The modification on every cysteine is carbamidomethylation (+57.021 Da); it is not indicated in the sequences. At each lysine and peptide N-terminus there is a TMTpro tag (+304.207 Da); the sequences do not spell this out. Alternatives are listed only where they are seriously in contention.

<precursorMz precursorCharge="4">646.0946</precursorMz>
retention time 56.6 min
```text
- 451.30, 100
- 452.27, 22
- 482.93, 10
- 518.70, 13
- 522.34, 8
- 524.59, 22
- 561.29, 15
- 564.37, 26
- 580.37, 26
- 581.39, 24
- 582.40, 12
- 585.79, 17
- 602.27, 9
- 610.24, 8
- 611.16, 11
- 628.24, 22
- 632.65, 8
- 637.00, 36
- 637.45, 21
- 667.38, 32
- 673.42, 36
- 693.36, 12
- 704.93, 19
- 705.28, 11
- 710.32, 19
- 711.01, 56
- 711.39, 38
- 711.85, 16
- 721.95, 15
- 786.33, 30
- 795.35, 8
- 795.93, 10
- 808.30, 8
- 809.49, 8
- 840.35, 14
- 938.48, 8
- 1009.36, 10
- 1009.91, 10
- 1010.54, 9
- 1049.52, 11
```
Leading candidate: NANDDGTFKSDDELK [99%]
Formula: C92[13C]21H180N22[15N]6O39 | Intensity explained: 31% | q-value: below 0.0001 | Observed mass: 2580.349 Da | Residues whose order the peaks leave open: N1-T7, F8-K9, S10-D11
What each peak is: 451.30 is y1 | 786.33 is b9++ | 564.37 is y2 | 452.27 is y1 M+1 | 561.29 is b8-H2O++ | 721.95 is y7++ or y14+++ | 693.36 is y3 | 1009.91 is b13++ | 795.93 is y8++ | 808.30 is y4

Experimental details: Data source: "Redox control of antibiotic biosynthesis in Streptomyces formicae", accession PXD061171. Origin (species): Streptomyces formicae. Conditions of this sample: material: whole-cell biomass; medium: SFM agar; time: 5 days growth. Protein cleavage by trypsin. Instrument: Orbitrap Eclipse; fragmentation: CID. Fragments were measured at unit resolution, so match them within 0.5 m/z.